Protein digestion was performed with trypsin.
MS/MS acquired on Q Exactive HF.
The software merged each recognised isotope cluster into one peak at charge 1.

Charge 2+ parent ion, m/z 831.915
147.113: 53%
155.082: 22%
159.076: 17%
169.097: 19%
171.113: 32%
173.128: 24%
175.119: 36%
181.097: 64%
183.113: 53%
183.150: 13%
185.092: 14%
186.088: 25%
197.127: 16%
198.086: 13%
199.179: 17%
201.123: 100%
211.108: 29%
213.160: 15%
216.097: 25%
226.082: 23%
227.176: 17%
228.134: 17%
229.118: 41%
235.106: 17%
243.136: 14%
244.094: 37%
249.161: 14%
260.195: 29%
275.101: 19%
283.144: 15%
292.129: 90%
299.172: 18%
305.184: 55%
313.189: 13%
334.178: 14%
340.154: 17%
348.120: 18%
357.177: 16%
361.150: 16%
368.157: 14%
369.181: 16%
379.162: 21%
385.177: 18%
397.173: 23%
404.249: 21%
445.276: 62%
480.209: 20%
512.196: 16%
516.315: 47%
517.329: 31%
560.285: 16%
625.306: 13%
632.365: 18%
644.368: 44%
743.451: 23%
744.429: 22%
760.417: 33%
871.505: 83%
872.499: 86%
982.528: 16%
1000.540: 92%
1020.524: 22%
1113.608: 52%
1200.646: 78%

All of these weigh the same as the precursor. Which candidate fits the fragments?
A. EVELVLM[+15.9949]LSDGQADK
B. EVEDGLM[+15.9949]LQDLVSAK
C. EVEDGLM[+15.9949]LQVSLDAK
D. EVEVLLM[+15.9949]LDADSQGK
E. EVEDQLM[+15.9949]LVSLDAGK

EVEDGLM[+15.9949]LQDLVSAK, labeled B. The number of matched b and y ions is 2 for A, 8 for B, 5 for C, 2 for D and 2 for E.

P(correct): 99%
Assigned peaks:
147.11  y1
305.18  y3
404.25  y4
517.33  y5
632.37  y6
760.42  y7
1020.52  y9
229.12  b2
211.11  b2-H2O
340.15  b3-H2O
512.20  b5-H2O
201.12  a2
357.18  internal LQD